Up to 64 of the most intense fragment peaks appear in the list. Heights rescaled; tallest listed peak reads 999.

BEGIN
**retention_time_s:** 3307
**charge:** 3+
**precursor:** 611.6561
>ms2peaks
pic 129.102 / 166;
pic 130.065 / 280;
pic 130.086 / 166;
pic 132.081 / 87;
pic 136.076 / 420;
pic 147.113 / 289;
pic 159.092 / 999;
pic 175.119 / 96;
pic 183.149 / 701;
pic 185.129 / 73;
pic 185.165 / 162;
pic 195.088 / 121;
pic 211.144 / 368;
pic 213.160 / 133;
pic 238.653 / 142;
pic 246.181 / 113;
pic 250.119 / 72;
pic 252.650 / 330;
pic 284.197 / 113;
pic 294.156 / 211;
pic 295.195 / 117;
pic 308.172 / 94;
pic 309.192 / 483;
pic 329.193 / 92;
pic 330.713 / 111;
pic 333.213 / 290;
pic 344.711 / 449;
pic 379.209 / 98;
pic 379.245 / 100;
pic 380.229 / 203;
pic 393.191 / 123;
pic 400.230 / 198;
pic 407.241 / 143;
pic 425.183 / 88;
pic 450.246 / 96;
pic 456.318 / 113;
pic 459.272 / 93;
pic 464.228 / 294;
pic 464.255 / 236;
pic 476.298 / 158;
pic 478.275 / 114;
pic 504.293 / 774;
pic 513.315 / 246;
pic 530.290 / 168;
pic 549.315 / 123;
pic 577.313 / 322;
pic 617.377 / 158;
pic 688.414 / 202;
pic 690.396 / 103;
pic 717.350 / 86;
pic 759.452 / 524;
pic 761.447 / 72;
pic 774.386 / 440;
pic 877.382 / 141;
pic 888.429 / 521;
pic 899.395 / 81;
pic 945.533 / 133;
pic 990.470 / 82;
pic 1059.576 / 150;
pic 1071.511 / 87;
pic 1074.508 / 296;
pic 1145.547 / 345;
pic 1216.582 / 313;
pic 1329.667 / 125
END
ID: PLVGHLAAWNYFMSVK
Probability correct: 99%
Chemical formula: C88H129N21O20S | Matched intensity: 75% | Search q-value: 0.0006 | Residues whose order the peaks leave open: P1-L2, V3-H5, Y11-F12
Marked peaks: y(1)-H2O at 129.10 | y(1)-NH3 at 130.09 | immonium Y at 136.08 | y(1) at 147.11 | immonium W at 159.09 | a(2) at 183.15 | internal LA at 185.13 | internal LV-CO at 185.17 | internal GH at 195.09 | b(2) at 211.14 | internal LV at 213.16 | y(2) at 246.18 | b(5)^2+ at 252.65 | internal VGH at 294.16 | internal GHL at 308.17 | b(6)^2+ at 309.19 | y(3) at 333.21 | b(7)^2+ at 344.71 | internal GHLA at 379.21 | b(8)^2+ at 380.23 | internal LVGH at 407.24 | internal NYF at 425.18 | y(4) at 464.26 | a(5) at 476.30 | b(5) at 504.29 | b(10)^2+ at 530.29 | b(6) at 617.38 | b(7) at 688.41 | b(8) at 759.45 | y(6) at 774.39 | y(7) at 888.43 | b(9) at 945.53 | b(10) at 1059.58 | y(8) at 1074.51 | y(9) at 1145.55 | y(10) at 1216.58 | y(11) at 1329.67

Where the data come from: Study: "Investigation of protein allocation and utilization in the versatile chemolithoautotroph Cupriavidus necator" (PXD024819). Source species: Cupriavidus necator H16. Recorded for this sample: strain: H16 (DSM 428); genome: GCA_000009285.2; material: whole cells; setting: chemostat steady state; medium: minimal medium, ammonium limitation (fructose carbon source); dilution rate: 0.25 per hour. Protein digestion was performed with trypsin. MS/MS on Q Exactive HF, fragmentation by HCD.